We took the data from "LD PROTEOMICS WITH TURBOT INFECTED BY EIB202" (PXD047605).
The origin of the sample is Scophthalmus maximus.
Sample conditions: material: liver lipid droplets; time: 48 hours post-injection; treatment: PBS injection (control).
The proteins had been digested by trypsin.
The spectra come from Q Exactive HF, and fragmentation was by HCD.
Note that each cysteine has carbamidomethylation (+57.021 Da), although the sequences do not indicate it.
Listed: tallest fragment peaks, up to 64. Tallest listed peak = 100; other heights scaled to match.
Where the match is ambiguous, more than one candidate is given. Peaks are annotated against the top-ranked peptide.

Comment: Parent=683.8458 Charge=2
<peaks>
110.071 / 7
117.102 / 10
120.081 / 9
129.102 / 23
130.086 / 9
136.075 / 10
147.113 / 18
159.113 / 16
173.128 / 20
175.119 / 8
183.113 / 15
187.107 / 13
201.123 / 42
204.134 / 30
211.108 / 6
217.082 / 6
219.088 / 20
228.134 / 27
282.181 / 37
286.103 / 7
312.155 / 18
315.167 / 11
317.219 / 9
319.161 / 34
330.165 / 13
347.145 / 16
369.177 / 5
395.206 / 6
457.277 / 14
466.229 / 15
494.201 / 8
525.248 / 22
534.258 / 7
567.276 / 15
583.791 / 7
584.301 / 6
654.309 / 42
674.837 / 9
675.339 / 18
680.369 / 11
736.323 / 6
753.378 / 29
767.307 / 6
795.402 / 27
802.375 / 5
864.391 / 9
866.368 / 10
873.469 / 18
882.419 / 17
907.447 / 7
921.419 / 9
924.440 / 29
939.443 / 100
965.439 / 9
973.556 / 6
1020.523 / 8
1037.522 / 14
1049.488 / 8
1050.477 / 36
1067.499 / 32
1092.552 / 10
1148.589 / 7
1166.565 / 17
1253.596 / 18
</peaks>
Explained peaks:
y1 +R: 175.12
y6: 680.37
y7 +D: 795.40
y8 +E: 924.44
y9 +I: 1037.52
y10 +E: 1166.57
y10^2: 583.79
y11 +S: 1253.60
b2 +IS: 201.12
b3 +E: 330.17
b2-H2O: 183.11
b3-H2O: 312.16
a2: 173.13
parent-H2O^2: 674.84
parent-NH3^2: 675.34
imm(Y): 136.08
Best match: ISEIEDSAYLAR
Confidence: firm
Elemental formula: C59H95N15O22
Calculated monoisotopic mass: 1365.6776 Da
Error: -0.4 ppm
Matched intensity: 26%
Bond coverage: 7 of 11
Neutral mass: 1365.677 Da
Order not fixed by the main ion series: S7-A11